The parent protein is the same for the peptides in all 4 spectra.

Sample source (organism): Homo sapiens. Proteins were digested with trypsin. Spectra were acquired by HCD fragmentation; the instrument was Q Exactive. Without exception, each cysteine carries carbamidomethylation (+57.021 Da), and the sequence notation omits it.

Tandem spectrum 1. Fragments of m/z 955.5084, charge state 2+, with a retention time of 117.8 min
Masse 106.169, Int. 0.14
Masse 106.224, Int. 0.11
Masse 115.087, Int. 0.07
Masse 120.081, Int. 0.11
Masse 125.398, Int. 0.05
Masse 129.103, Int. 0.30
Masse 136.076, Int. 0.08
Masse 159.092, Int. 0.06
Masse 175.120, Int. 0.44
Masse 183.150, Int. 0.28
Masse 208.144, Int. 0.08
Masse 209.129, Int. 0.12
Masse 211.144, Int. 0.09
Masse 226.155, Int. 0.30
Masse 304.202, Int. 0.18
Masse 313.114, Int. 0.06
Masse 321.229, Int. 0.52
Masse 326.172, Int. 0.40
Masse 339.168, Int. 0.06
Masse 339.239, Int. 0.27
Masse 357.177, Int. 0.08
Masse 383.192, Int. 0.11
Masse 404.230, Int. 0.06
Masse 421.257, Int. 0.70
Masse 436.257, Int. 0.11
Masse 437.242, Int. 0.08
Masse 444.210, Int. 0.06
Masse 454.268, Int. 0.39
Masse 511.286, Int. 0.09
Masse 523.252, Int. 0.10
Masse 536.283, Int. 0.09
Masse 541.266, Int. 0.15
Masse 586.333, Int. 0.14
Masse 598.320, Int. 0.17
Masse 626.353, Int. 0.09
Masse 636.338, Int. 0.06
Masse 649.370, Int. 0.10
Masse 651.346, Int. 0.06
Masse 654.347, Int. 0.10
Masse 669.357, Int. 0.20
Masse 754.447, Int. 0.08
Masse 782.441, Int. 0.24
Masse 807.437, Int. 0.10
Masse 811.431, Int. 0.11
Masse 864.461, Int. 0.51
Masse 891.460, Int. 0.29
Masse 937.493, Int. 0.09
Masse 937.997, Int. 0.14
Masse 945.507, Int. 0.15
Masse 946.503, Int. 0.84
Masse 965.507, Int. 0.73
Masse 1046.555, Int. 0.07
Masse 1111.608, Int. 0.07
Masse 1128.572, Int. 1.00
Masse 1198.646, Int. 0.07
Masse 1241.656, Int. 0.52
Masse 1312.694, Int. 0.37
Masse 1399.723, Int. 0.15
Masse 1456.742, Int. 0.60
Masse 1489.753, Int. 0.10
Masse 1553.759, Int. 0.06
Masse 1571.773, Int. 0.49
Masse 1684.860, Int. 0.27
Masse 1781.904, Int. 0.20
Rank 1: KPLDGSALYTGSALDFVR, very strong, 99%
Fragment ions:
immonium F 120.081
immonium Y 136.076
y1 175.120
internal PL-CO 183.150
b2-H2O 208.144
b2-NH3 209.129
internal PL 211.144
b2 226.155
b3-H2O 321.229
internal PLD 326.172
b3 339.239
internal PLDG 383.192
y3-NH3 404.230
y3 421.257
b4-H2O 436.257
b4-NH3 437.242
b4 454.268
b5 511.286
y4 536.283
internal PLDGSA 541.266
b6 598.320
y5 649.370
b7-H2O 651.346
b7 669.357
a8 754.447
b8 782.441
y7 807.437
y8 864.461
y17++ 891.460
b9 945.507
precursor-H2O++ 946.503
y9 965.507
b10 1046.555
y10 1128.572
y11 1241.656
y12 1312.694
y13 1399.723
y14 1456.742
b15 1489.753
y15-H2O 1553.759
y15 1571.773
y16 1684.860
y17 1781.904

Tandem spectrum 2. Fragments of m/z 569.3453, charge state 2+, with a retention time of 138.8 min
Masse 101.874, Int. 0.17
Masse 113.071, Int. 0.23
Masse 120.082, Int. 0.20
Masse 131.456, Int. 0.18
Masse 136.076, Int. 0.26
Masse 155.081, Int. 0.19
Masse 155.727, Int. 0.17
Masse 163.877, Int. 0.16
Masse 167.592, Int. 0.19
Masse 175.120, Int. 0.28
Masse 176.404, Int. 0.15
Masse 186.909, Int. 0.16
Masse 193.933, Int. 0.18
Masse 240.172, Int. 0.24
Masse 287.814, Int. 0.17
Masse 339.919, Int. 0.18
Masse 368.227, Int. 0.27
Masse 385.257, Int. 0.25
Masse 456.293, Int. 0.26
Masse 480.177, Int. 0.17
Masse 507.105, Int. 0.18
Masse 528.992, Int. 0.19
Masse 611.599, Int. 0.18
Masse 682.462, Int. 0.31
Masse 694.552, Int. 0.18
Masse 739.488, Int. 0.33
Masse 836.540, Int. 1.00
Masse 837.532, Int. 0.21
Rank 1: GMLPGLLAPLR, very strong, 99%
Fragment ions:
internal PG 155.081
y1 175.120
y3-NH3 368.227
y3 385.257
y4 456.293
y6 682.462
y7 739.488
y8 836.540

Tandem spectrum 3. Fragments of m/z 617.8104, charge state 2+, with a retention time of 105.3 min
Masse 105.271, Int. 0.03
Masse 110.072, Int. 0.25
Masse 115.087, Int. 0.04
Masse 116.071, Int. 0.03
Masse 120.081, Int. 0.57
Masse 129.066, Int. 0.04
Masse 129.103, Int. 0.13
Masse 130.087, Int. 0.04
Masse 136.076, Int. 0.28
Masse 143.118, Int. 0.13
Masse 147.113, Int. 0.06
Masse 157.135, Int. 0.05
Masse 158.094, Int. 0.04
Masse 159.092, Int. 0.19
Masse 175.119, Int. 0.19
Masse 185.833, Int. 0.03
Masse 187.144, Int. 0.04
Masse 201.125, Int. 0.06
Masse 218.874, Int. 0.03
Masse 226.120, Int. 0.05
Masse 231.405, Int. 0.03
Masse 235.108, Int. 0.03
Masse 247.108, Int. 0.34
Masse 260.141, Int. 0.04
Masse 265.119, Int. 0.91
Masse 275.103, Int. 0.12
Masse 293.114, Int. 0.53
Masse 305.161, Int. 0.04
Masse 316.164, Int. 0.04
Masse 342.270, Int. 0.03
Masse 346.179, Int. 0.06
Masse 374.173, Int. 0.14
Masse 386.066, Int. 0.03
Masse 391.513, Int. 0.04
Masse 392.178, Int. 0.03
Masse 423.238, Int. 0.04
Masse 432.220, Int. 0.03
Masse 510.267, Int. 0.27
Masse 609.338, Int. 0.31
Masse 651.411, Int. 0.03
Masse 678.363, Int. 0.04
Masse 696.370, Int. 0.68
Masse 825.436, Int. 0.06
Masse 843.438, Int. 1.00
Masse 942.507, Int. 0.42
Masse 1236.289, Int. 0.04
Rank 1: EYVFSVSTFR, very strong, 99%
Fragment ions:
immonium F 120.081
immonium Y 136.076
y1-NH3 158.094
y1 175.119
internal FS 235.108
a2 265.119
b2-H2O 275.103
b2 293.114
y2-NH3 305.161
b3-H2O 374.173
y3 423.238
y4 510.267
y5 609.338
y6-H2O 678.363
y6 696.370
y7 843.438
y8 942.507

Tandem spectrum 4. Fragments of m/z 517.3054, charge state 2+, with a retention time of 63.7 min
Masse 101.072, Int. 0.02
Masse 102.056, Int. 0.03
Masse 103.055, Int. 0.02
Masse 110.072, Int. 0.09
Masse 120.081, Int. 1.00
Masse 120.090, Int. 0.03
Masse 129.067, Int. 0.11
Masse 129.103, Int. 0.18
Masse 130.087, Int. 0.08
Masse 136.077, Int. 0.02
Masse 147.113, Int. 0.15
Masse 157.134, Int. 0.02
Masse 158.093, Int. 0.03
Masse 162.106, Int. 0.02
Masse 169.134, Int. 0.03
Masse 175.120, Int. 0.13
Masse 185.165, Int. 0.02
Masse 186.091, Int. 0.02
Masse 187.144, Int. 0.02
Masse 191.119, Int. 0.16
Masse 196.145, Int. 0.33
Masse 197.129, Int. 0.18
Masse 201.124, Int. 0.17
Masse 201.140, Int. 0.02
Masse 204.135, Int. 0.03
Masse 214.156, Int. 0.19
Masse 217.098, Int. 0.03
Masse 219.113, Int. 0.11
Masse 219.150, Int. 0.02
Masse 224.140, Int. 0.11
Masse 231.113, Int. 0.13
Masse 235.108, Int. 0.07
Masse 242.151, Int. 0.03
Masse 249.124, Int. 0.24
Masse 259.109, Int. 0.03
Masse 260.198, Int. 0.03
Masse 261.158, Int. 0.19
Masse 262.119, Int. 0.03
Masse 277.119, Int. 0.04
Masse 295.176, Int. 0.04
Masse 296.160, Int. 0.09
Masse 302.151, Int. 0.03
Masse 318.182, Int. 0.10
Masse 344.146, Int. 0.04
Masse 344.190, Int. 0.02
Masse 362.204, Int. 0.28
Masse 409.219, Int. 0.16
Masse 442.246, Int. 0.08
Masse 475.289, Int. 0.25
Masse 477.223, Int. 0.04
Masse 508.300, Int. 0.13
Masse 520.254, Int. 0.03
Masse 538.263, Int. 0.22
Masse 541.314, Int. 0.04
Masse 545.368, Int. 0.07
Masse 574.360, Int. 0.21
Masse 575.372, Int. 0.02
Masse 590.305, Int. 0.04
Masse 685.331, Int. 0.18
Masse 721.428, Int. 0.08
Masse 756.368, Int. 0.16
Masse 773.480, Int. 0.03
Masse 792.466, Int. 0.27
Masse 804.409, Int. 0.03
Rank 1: QIAFVITGGK, very strong, 99%
Fragment ions:
a1 101.072
immonium F 120.081
y1-H2O 129.103
y1-NH3 130.087
y1 147.113
internal AF-CO 191.119
y2 204.135
a2 214.156
internal AF 219.113
b2-H2O 224.140
b2 242.151
y3 261.158
b3-H2O 295.176
b3-NH3 296.160
internal AFV 318.182
y4-H2O 344.190
y4 362.204
b4-H2O 442.246
y5 475.289
precursor-H2O++ 508.300
b5-H2O 541.314
y6 574.360
y7 721.428
y8 792.466

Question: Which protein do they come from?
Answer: Collagen alpha-3(VI) chain (COL6A3, P12111).